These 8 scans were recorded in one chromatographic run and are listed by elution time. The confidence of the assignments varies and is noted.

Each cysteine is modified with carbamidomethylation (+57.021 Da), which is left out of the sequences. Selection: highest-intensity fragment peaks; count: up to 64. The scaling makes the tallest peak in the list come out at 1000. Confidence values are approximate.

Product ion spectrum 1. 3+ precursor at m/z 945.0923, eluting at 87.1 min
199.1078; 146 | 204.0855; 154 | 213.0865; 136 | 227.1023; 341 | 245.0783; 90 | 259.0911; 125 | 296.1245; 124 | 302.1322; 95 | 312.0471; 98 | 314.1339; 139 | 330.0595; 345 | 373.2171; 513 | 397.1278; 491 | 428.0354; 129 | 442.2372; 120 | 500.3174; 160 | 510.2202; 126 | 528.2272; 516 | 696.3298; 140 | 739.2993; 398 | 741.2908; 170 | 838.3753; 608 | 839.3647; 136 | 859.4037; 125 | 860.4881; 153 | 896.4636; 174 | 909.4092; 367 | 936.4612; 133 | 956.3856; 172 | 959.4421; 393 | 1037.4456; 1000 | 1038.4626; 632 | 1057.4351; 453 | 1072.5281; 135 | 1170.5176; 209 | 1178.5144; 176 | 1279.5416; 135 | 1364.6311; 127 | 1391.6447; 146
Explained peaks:
| m/z | ion |
|---|---|
| 373.22 | y3 +PTR |
| 741.29 | y6 +SNS[Phospho] |
| 956.39 | y8 +SQ |
| 1057.44 | y9 +T |
| 1170.52 | y10 +I |
| 739.30 | b8 |
| 838.38 | b9 +V |
| 909.41 | b10 +A |
| 1037.45 | b11 +Q |
| 1279.54 | b25 2+ |
| 442.24 | y4-H3PO4 |
| 959.44 | y9-H3PO4 |
| 1072.53 | y10-H3PO4 |
| 1038.46 | b21-NH3 2+ |
| 199.11 | int. PT |
| 227.10 | int. PE |
| 259.09 | int. EE |
| 296.12 | int. PES-H2O |
| 302.13 | int. SVD |
| 314.13 | int. PES |
| 528.23 | int. PESVD |
Peptide matches:
1) AHSAGGEEVAQPESVDVITSQSNS[Phospho]PTR: 85%
Bonds covered: 10 of 26

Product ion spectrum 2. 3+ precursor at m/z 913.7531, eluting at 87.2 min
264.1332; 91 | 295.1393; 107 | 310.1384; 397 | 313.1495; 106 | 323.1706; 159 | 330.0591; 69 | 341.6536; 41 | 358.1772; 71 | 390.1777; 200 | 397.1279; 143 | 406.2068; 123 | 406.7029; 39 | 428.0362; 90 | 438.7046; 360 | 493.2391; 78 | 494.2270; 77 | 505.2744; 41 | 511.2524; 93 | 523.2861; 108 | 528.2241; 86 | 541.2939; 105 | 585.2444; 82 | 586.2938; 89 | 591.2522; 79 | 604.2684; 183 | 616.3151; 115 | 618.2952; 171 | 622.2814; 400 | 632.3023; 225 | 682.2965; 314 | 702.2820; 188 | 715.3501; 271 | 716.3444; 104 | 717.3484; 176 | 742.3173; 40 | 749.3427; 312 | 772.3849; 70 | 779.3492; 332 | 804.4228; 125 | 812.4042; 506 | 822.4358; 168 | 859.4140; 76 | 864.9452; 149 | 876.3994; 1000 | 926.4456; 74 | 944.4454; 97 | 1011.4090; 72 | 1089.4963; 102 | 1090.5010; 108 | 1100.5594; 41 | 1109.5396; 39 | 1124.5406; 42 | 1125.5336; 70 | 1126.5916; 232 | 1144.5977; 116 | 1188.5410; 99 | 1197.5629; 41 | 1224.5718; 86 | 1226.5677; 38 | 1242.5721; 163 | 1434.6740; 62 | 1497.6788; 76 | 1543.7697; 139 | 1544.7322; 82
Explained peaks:
| m/z | ion |
|---|---|
| 528.22 | y4 |
| 585.24 | y5 +G |
| 682.30 | y6 +P |
| 341.65 | y6 2+ |
| 779.35 | y7 +P |
| 390.18 | y7 2+ |
| 876.40 | y8 +P |
| 438.70 | y8 2+ |
| 1188.54 | y11 +PSQ |
| 1497.68 | y14 +PPD |
| 749.34 | y14 2+ |
| 541.29 | b6 |
| 1242.57 | b12 |
| 618.30 | y6-CH4SO |
| 715.35 | y7-CH4SO |
| 358.18 | y7-CH4SO 2+ |
| 812.40 | y8-CH4SO |
| 406.70 | y8-CH4SO 2+ |
| 1124.54 | y11-CH4SO |
| 523.29 | b6-H2O |
| 822.44 | b9-H3PO4 |
| 1144.60 | b12-H3PO4 |
| 1224.57 | b12-H2O |
| 295.14 | int. PSQ-H2O |
| 310.14 | int. PPD |
| 313.15 | int. PSQ |
| 323.17 | int. PPQ |
| 494.23 | int. PPDPS |
| 622.28 | int. PPDPSQ |
| 632.30 | int. PPQPPD |
| 702.28 | int. PTT[Phospho]PPQ |
Peptide matches:
1) ATLGPTPTT[Phospho]PPQPPDPSQPPPGPM[Oxidation]QH: 65%
2) ATLGPTPT[Phospho]TPPQPPDPSQPPPGPM[Oxidation]QH: 20%
3) ATLGPT[Phospho]PTTPPQPPDPSQPPPGPM[Oxidation]QH: 5%

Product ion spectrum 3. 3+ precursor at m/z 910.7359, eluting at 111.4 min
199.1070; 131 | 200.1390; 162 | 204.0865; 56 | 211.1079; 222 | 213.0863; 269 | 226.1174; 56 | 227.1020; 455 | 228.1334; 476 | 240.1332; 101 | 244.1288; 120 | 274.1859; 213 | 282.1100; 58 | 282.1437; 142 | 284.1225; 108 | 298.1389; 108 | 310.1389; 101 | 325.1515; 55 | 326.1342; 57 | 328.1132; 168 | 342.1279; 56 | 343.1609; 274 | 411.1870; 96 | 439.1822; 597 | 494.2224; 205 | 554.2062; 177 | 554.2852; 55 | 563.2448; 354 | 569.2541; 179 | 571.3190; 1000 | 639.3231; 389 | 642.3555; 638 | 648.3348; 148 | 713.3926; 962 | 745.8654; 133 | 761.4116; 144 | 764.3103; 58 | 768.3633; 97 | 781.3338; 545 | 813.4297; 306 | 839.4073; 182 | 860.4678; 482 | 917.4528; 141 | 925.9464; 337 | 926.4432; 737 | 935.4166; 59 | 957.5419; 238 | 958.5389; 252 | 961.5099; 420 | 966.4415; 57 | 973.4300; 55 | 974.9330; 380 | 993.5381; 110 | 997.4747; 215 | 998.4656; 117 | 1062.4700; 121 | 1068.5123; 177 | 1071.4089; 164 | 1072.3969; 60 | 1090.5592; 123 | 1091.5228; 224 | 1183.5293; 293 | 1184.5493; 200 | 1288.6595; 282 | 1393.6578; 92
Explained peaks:
| m/z | ion |
|---|---|
| 639.32 | y5 |
| 768.36 | y6 +E |
| 839.41 | y7 +A |
| 926.44 | y8 +S |
| 997.47 | y9 +A |
| 1068.51 | y10 +A |
| 1183.53 | y11 +D |
| 1393.66 | y13 +PI |
| 745.87 | y14 2+ +P |
| 240.13 | b2-H2O |
| 781.33 | b7-NH3 |
Peptide matches:
1) EKTAACHTSSS[Phospho]PPIDAASAEPYGFR: 40%
2) EKT[Phospho]AACHTSSSPPIDAASAEPYGFR: 25%
3) EKTAACHTSS[Phospho]SPPIDAASAEPYGFR: 10%
4) EKTAACHTS[Phospho]SSPPIDAASAEPYGFR: 10%
Apparently also in the isolation window: NLDPDPEPPS[Phospho]PDSPTETFAAPAEVR [z=3] - b2 228.13, y2 274.19, b3 343.16, y5 571.32, y6 642.36, y7 713.39, y9 961.51

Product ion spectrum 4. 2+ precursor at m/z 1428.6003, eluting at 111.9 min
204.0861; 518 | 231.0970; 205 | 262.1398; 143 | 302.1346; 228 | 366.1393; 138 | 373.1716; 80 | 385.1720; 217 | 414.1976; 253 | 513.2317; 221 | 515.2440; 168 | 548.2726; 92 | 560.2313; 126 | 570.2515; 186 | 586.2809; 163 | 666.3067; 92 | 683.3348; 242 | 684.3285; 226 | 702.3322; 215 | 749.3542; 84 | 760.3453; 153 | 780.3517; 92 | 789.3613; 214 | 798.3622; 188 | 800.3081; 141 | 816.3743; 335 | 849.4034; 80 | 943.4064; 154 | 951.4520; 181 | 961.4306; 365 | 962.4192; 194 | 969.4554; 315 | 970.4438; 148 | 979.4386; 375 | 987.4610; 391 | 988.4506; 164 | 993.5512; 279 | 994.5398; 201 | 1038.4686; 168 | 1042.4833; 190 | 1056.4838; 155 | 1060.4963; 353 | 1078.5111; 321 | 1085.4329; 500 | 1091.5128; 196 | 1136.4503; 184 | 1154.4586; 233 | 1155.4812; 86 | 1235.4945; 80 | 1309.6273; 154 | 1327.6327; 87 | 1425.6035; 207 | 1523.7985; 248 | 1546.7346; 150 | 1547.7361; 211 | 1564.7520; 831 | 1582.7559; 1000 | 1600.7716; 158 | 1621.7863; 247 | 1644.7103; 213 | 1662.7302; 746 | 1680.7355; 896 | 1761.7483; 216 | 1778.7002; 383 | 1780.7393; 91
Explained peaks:
| m/z | ion |
|---|---|
| 262.14 | y2 +DK |
| 800.31 | y6 |
| 1085.43 | y9 +PTS |
| 1778.70 | y16 |
| 231.10 | b2 +TE |
| 302.13 | b3 +A |
| 816.37 | b8 |
| 979.44 | b9 +Y |
| 1078.51 | b10 +V |
| 373.17 | y3-H2O |
| 702.33 | y6-H3PO4 |
| 789.36 | y7-H3PO4 |
| 987.46 | y9-H3PO4 |
| 1154.46 | y10-H3PO4 |
| 1425.60 | y13-H3PO4 |
| 1680.74 | y16-H3PO4 |
| 385.17 | b4-H2O |
| 513.23 | b5-H2O |
| 570.25 | b6-H2O |
| 683.33 | b7-H2O |
| 684.33 | b7-NH3 |
| 798.36 | b8-H2O |
| 961.43 | b9-H2O |
| 962.42 | b9-NH3 |
| 1060.50 | b10-H2O |
| 414.20 | int. QGLD |
Peptide matches:
1) TEATQGLDYVPSAGTIS[Phospho]PTSS[Phospho]LEEDK: 85%
Bonds covered: 8 of 25

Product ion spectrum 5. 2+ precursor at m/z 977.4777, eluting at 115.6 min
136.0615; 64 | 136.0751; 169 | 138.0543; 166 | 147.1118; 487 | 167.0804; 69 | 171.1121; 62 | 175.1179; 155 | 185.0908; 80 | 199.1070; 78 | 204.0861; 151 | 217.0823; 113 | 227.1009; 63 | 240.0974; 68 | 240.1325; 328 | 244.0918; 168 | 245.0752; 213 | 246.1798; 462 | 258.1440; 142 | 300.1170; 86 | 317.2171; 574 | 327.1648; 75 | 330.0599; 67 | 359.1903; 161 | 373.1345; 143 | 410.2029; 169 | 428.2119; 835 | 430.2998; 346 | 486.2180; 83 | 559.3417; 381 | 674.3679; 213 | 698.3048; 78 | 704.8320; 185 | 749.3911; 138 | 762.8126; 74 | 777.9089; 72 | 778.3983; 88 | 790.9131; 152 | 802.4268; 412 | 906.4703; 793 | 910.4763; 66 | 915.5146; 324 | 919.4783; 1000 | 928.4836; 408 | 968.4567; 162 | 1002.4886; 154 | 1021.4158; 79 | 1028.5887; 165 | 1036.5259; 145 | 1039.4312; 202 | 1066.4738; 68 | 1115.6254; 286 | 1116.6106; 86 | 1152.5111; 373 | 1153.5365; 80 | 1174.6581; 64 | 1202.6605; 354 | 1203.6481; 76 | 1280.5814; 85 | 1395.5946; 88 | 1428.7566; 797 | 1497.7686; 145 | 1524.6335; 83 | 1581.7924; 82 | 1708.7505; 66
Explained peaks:
| m/z | ion |
|---|---|
| 147.11 | y1 +K |
| 246.18 | y2 +V |
| 317.22 | y3 +A |
| 430.30 | y4 +I |
| 559.34 | y5 +E |
| 674.37 | y6 +D |
| 802.43 | y7 +Q |
| 915.51 | y8 +I |
| 1028.59 | y9 +L |
| 1115.63 | y10 +S |
| 1202.66 | y11 +S |
| 1428.76 | y13 +PE |
| 258.14 | b2 +KE |
| 359.19 | b3 +T |
| 1039.43 | b9 |
| 1152.51 | b10 +I |
| 1280.58 | b11 +Q |
| 1395.59 | b12 +D |
| 698.30 | b12 2+ |
| 1524.63 | b13 +E |
| 762.81 | b13 2+ |
| 1708.75 | b15 +IA |
| 1497.77 | y14-H3PO4 |
| 749.39 | y14-H3PO4 2+ |
| 240.13 | b2-H2O |
| 428.21 | b4-H3PO4 |
| 1021.42 | b9-H2O |
| 928.48 | p-H3PO4 2+ |
| 968.46 | p-H2O 2+ |
| 171.11 | int. AV |
| 199.11 | int. PE-CO |
| 217.08 | int. ES |
| 227.10 | int. PE |
| 244.09 | int. QD |
| 245.08 | int. DE |
| 373.13 | int. QDE |
| 486.22 | int. IQDE |
Peptide matches:
1) KETS[Phospho]PESSLIQDEIAVK: 99%
Bonds covered: 14 of 16

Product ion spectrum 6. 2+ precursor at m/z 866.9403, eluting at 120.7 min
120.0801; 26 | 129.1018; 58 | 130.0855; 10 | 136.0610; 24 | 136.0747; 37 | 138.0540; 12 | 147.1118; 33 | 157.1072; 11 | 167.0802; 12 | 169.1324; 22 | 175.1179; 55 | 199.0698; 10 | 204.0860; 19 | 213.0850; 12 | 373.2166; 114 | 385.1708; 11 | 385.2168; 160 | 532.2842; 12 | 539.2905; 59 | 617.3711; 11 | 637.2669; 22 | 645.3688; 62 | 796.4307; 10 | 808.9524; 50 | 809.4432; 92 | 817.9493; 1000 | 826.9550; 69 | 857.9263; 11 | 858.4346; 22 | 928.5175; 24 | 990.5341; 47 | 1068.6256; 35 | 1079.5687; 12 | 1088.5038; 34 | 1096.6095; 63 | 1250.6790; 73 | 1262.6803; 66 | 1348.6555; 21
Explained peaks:
| m/z | ion |
|---|---|
| 175.12 | y1 +R |
| 373.22 | y3 +PT |
| 637.27 | y5 +PS[Phospho] |
| 1088.50 | y10 |
| 1348.66 | y12 +FI |
| 385.22 | b3 +RID |
| 532.28 | b4 +F |
| 645.37 | b5 +I |
| 928.52 | b8 +PVS |
| 1096.61 | b10 +PA |
| 157.11 | y1-H2O |
| 539.29 | y5-H3PO4 |
| 990.53 | y10-H3PO4 |
| 1250.68 | y12-H3PO4 |
| 1262.68 | b12-H3PO4 |
| 617.37 | a5 |
| 817.95 | p-H3PO4 2+ |
| 857.93 | p-H2O 2+ |
| 120.08 | Imm-F |
| 858.43 | p-H2O 2+ M+1 |
Peptide matches:
1) RIDFIPVSPAPS[Phospho]PTR: 99%
Bonds covered: 7 of 14

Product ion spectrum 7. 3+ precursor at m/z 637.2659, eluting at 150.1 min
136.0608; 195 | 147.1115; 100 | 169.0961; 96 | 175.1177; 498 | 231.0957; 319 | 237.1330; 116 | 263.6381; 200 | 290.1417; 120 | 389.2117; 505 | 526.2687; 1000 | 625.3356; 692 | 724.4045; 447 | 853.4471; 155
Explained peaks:
| m/z | ion |
|---|---|
| 175.12 | y1 +R |
| 290.14 | y2 +D |
| 389.21 | y3 +V |
| 526.27 | y4 +H |
| 263.64 | y4 2+ |
| 625.34 | y5 +V |
| 724.40 | y6 +V |
| 853.45 | y7 +E |
| 237.13 | int. VH |
Peptide matches:
1) S[Phospho]AKDSDDEEEVVHVDR: 50%
2) SAKDS[Phospho]DDEEEVVHVDR: 40%
Species: Rattus norvegicus

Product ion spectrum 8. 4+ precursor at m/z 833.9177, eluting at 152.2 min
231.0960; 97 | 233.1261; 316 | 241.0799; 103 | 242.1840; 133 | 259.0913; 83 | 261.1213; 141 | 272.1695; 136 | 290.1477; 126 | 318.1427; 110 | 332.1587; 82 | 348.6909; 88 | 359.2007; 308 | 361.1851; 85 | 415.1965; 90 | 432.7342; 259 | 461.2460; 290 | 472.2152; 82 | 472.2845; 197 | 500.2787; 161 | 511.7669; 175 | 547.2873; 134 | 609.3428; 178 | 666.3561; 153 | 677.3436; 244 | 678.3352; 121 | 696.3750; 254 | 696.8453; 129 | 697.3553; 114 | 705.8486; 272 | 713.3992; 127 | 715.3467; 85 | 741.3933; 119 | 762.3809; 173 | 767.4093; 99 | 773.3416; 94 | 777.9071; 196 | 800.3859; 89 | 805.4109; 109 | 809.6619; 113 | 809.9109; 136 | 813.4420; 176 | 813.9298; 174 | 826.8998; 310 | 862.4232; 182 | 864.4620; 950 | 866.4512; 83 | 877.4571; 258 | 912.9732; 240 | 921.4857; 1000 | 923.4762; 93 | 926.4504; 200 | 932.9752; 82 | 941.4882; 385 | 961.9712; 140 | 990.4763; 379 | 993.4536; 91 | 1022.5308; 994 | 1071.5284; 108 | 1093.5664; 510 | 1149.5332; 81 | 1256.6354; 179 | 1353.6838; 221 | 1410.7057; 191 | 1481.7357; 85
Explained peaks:
| m/z | ion |
|---|---|
| 272.17 | y2 +PR |
| 359.20 | y3 +S |
| 472.28 | y4 +I |
| 609.34 | y5 +H |
| 696.38 | y6 +S |
| 348.69 | y6 2+ |
| 767.41 | y7 +A |
| 864.46 | y8 +P |
| 432.73 | y8 2+ |
| 921.49 | y9 +G |
| 461.25 | y9 2+ |
| 1022.53 | y10 +T |
| 511.77 | y10 2+ |
| 1093.57 | y11 +A |
| 547.29 | y11 2+ |
| 1256.64 | y12 +Y |
| 1353.68 | y13 +P |
| 677.34 | y13 2+ |
| 1410.71 | y14 +G |
| 1481.74 | y15 +A |
| 805.41 | y16 2+ +Q |
| 242.18 | b2 +KL |
| 762.38 | b13 2+ |
| 826.90 | b14 2+ +E |
| 862.42 | b15 2+ +A |
| 926.45 | b16 2+ +Q |
| 961.97 | b17 2+ +A |
| 990.48 | b18 2+ +G |
| 713.40 | b13-H3PO4 2+ |
| 777.91 | b14-H3PO4 2+ |
| 877.46 | b16-H3PO4 2+ |
| 912.97 | b17-H3PO4 2+ |
| 941.49 | b18-H3PO4 2+ |
| 233.13 | int. PY-CO |
| 261.12 | int. PY |
| 318.14 | int. GPY |
| 332.16 | int. PYA |
Peptide matches:
1) KLS[Phospho]LQERPAGSYLEAQAGPYATGPASHISPR: 65%
2) KLSLQERPAGS[Phospho]YLEAQAGPYATGPASHISPR: 35%

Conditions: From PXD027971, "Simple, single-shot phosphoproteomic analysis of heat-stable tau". Species in the dataset: Macaca mulatta and Rattus norvegicus. Conditions of this sample: material: dorsolateral prefrontal cortex; time: 15.5 years of age; age group: young; extract: heat-stable fraction, TiO2 phosphopeptide enrichment. The digestion used trypsin. Acquisition was done on Q Exactive.